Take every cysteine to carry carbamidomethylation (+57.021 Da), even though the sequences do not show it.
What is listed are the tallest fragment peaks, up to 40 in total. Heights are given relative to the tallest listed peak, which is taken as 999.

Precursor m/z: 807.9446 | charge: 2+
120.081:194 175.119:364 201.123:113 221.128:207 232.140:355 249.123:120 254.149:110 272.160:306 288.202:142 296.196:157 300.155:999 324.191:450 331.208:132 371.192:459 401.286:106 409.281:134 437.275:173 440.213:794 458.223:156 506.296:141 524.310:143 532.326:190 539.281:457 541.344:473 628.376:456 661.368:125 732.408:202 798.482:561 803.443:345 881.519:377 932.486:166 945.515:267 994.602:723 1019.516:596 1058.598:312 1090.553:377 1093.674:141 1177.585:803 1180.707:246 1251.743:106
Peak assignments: y1 +R 175.119, y2 +G 232.140, y3 +V 331.208, y5 +PI 541.344, y6 +S 628.376, y8 +GL 798.482, y9 +M(+15.99) 945.515, y10 +I 1058.598, b3 +(+27.99)-SAL 300.155, b4 +A 371.192, b5 +S 458.223, y9-CH4SO 881.519, y10-CH4SO 994.602, y11-CH4SO 1093.674, y12-CH4SO 1180.707, y13-CH4SO 1251.743, b5-H2O 440.213, b6-H2O 539.281, a3 272.160, internal-LS 201.123
Best candidate: (+27.99)-SALASVIM(+15.99)GLSPIVGR
Match confidence: 0.90
Chemical formula: C70H123N19O22S
Monoisotopic mass: 1613.8811 Da
Mass error: -4.0 ppm
Matched intensity: 62%
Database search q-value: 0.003
Order not shown by the fragments: S1-L3, G9-L10, P12-I13

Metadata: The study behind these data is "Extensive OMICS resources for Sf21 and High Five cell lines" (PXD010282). Species listed for the study: Spodoptera frugiperda and Trichoplusia ni. Sample conditions: strain: Sf21; material: cells; extract: tryptic peptides, high pH reversed-phase prefractionated; method: MaxQuant Andromeda peak list, HCD FTMS. Digestion of the proteins employed trypsin. Peaks come from MaxQuant's processed lists, in which most multiply charged fragments are given as 1+.